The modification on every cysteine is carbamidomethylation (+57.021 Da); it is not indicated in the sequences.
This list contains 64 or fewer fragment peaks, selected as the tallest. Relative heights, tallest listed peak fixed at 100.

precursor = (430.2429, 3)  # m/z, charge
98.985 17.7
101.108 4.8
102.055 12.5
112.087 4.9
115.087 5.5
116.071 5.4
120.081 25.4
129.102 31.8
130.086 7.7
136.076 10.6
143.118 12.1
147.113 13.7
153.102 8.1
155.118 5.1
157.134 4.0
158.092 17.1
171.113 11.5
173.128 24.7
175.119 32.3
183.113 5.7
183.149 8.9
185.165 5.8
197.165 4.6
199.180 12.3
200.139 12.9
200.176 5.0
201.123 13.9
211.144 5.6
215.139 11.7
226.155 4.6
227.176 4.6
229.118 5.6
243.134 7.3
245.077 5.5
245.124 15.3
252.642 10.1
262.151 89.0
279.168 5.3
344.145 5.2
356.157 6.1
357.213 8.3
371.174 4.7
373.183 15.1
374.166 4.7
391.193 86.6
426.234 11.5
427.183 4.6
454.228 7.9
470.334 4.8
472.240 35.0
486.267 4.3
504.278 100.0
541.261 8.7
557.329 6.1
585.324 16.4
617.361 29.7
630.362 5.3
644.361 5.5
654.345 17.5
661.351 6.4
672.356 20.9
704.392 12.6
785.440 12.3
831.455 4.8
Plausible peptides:
1. KVEDISLLESR (prob. 99%)
Chemical formula: C55H97N15O20 | Theoretical neutral mass: 1287.7034 Da | Cleavages seen: 8 of 10 | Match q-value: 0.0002 | Protein: Cysteine--tRNA ligase (cysS, B5Y8V4) | Protein positions: 157-167 | Protein's organism: Coprothermobacter proteolyticus
Ion assignments: 504.278 [y4], 262.151 [y2], 391.193 [y3], 472.240 [b4], 175.119 [y1], 617.361 [y5], 173.128 [int(IS-CO)], 672.356 [b6], 654.345 [b6-H2O], 158.092 [y1-NH3], 585.324 [b5], 245.124 [y2-NH3], 373.183 [y3-H2O], 201.123 [int(IS)], 704.392 [y6], 102.055 [imm. E], 199.180 [int(LL-CO)], 785.440 [b7], 215.139 [int(LE-CO)], 252.642 [y4 2+], 357.213 [b3], 454.228 [b4-H2O], 243.134 [int(LE)], 557.329 [a5], 183.113 [int(IS-H2O)], 211.144 [b2-NH3], 229.118 [int(VE)], 644.361 [a6], 245.077 [int(ED)], 344.145 [int(VED)], 200.176 [a2], 112.087 [imm. R-NH3], 101.108 [a1], 374.166 [y3-NH3], 227.176 [int(LL)], 486.267 [y4-H2O]

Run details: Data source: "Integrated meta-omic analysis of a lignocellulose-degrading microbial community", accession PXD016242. Experimental condition: organism: SEM1b microbial consortium (Ruminiclostridium thermocellum, Coprothermobacter proteolyticus, Methanothermobacter thermautotrophicus and others); material: cells from culture; medium: spruce cellulose medium; time: 23 h. Digestion: trypsin. These are HCD spectra acquired on Q Exactive.